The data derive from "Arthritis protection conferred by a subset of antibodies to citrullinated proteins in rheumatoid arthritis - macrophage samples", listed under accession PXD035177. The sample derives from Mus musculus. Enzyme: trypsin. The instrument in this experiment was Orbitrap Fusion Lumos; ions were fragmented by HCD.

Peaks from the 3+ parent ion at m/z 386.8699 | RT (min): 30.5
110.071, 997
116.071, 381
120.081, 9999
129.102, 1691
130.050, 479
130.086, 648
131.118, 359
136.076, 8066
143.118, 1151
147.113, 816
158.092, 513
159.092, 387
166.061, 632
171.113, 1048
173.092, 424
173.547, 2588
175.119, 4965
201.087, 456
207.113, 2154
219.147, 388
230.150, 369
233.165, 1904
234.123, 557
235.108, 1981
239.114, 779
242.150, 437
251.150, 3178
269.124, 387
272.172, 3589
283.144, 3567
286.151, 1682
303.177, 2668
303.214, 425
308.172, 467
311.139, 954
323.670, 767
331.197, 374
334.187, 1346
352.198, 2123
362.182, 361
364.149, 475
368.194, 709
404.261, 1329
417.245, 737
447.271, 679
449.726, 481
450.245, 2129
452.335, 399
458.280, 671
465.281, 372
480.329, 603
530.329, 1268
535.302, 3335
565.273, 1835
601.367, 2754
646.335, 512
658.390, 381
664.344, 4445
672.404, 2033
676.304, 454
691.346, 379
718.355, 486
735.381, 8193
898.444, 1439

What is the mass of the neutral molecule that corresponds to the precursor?
1157.588 Da, where the mass equals 3 times (m/z − 1.00728).

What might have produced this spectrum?
#1 IFYAEMTKR (99%)

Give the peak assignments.
120.08 [immonium F] | 136.08 [immonium Y] | 158.09 [y1-NH3+] | 173.09 [internal AE-CO] | 175.12 [y1+] | 201.09 [internal AE] | 207.11 [internal YA-CO] | 230.15 [internal TK] | 233.17 [a2+] | 235.11 [internal YA] | 283.14 [internal FY-CO] | 303.21 [y2+] | 311.14 [internal FY] | 323.67 [y5-H2O++] | 364.15 [internal YAE] | 368.19 [y6++] | 404.26 [y3+] | 449.73 [y7++] | 535.30 [y4+] | 646.34 [y5-H2O+] | 664.34 [y5+] | 718.36 [y6-NH3+] | 735.38 [y6+] | 898.44 [y7+]

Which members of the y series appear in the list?
y1, y2, y3, y4, y5, y6 and y7.

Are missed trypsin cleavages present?
After K8; 1 in total.

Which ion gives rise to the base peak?
The signal at m/z 120.081 corresponds to immonium F, namely the immonium ion of phenylalanine.

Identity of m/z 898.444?
That peak, m/z 898.444, is y7+: the last 7 residues (YAEMTKR), charge 1+.